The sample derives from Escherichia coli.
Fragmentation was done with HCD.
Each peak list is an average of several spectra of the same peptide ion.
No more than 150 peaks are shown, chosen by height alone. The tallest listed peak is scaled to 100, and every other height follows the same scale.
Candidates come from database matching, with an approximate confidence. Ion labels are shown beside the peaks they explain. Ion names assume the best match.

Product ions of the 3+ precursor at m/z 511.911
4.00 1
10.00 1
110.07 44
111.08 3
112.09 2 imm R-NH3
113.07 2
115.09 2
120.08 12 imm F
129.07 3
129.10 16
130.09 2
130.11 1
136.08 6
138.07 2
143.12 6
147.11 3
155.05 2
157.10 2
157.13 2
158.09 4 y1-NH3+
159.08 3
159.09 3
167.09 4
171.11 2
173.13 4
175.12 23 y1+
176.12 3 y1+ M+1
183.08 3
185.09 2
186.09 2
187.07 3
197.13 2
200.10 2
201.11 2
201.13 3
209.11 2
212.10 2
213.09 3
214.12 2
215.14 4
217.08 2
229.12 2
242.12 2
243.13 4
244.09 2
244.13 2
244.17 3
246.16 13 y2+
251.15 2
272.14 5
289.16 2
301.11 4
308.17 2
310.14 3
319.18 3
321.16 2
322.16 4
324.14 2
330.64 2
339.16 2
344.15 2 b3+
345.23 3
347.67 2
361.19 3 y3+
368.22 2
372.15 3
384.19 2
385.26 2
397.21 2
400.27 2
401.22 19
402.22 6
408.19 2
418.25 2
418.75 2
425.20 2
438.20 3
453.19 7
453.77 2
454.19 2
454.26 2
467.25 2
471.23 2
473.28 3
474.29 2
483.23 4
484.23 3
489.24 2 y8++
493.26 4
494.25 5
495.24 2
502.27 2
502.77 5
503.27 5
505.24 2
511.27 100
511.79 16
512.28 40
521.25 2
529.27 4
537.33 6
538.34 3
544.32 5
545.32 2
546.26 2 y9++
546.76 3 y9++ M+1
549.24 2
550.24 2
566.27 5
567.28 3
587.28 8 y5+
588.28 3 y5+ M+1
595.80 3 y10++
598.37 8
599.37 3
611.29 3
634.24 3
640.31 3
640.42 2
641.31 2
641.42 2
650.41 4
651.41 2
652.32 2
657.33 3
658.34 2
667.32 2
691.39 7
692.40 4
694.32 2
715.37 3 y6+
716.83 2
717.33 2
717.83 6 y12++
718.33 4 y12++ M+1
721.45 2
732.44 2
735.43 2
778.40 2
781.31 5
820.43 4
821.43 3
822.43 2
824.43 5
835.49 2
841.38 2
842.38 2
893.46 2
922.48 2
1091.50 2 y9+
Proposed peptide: VN(deam)EVNFDKPEN(deam)AR [0.90]; alternatively VNEVN(deam)FDKPEN(deam)AR [0.05]
The site of the modification is ambiguous.
Mods: deamidation on N2 and deamidation on N11
Theoretical neutral mass: 1532.7107 Da
Explained intensity: 14%
Bonds covered: 9 of 12
Protein: Transcription termination factor Rho (rho, P0AG30)
Protein positions: 116-128
Organism: Escherichia coli
Residues the ladder does not order: N2-E3, F6-D7, P9-E10